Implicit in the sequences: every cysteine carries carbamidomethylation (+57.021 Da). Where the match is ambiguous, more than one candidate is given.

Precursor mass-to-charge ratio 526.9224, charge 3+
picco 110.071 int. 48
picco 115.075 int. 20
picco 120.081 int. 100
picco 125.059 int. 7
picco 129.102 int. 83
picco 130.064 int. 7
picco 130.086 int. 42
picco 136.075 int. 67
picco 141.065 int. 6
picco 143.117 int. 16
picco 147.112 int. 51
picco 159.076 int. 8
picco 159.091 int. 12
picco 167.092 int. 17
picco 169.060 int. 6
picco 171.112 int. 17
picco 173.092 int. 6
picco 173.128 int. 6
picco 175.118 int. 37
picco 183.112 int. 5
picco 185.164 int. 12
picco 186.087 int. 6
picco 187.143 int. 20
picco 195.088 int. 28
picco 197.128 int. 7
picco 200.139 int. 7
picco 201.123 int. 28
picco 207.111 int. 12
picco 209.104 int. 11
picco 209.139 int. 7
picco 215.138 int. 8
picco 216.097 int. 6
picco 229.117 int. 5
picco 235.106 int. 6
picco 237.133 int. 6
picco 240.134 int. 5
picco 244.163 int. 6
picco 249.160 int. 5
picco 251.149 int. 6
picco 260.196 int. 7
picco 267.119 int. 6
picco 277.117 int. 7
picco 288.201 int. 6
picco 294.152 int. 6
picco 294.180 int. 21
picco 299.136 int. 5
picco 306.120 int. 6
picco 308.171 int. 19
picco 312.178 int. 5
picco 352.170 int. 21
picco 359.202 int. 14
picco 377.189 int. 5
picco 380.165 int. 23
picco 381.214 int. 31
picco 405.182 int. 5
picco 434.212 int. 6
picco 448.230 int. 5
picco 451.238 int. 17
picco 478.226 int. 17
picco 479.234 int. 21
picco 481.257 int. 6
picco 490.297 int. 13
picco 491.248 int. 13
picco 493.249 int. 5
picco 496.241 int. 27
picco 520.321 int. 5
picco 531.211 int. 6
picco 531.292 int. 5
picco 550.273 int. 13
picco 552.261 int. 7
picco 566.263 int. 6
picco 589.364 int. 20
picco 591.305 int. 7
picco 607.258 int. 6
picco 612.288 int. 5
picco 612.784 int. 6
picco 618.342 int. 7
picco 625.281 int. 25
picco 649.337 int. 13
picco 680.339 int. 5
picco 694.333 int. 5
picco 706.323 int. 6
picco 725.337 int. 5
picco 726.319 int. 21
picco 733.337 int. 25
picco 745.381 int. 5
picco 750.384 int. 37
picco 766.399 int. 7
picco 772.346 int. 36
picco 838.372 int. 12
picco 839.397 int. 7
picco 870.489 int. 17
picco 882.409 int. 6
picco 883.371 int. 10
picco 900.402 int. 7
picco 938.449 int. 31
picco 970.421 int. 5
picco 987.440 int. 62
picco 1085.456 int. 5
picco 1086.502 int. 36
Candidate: LGQGHVSQFEDSFK - 99%
Monoisotopic mass: 1577.7474 Da
Intensity explained: 45%
Bonds covered: 12 of 13
Observed mass: 1577.745 Da
Stretches of unproven order: Q3-G4
Fragment ions:
m/z 147.112: y1
m/z 294.180: y2
m/z 381.214: y3
m/z 496.241: y4
m/z 625.281: y5
m/z 772.346: y6
m/z 900.402: y7
m/z 987.440: y8
m/z 1086.502: y9
m/z 612.288: y10++
m/z 733.337: y13++
m/z 171.112: b2
m/z 493.249: b5
m/z 129.102: y1-H2O
m/z 130.086: y1-NH3
m/z 478.226: y4-H2O
m/z 882.409: y7-H2O
m/z 883.371: y7-NH3
m/z 970.421: y8-NH3
m/z 143.117: a2
m/z 380.165: int(GQGH)
m/z 110.071: Imm-H
m/z 120.081: Imm-F
m/z 612.784: y10++ isotope

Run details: Organism(s): Mytilus edulis. Conditions of this sample: material: digestive gland mitochondria; extract: phosphoprotein enrichment; treatment: normoxic control. Proteins were subjected to digestion with trypsin. For these measurements the instrument was Q Exactive.